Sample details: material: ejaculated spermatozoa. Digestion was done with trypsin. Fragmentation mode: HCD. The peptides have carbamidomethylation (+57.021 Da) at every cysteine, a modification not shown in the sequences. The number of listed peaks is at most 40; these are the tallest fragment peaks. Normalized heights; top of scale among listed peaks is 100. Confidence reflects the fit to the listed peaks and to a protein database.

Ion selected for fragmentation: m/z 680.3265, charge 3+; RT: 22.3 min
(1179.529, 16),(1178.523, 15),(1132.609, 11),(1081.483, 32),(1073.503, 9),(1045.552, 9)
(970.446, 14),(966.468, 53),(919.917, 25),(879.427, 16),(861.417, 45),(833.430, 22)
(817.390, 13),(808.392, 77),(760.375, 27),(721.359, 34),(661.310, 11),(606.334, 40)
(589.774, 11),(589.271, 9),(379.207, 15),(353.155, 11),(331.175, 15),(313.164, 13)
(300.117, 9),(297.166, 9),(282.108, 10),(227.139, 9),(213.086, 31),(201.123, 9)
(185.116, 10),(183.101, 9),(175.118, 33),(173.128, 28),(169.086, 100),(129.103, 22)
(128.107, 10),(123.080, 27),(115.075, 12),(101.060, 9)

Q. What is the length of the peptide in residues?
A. Residue count: 19.

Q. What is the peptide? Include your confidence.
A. VTTRMGNTPDSASDNLGFR [99%]

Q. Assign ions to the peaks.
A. 175.118 y1, 379.207 y3, 606.334 y5, 721.359 y6, 808.392 y7, 879.427 y8, 966.468 y9, 1081.483 y10, 589.774 y11(2+), 919.917 y17(2+), 970.446 y18(2+), 201.123 b2, 760.375 b7, 861.417 b8, 1073.503 b10, 173.128 a2, 833.430 a8, 213.086 PD internal, 282.108 PDS-H2O internal, 300.117 PDS internal

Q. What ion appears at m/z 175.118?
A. Assignment for m/z 175.118: y1, i.e. the last residue (R), charge 1+.

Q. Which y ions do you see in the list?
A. y1, y3, y5, y6, y7, y8, y9, y10, y11, y17 and y18.

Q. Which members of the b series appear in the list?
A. b2, b7, b8 and b10.

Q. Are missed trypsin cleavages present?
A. No cut occurred after R4, so the count is 1.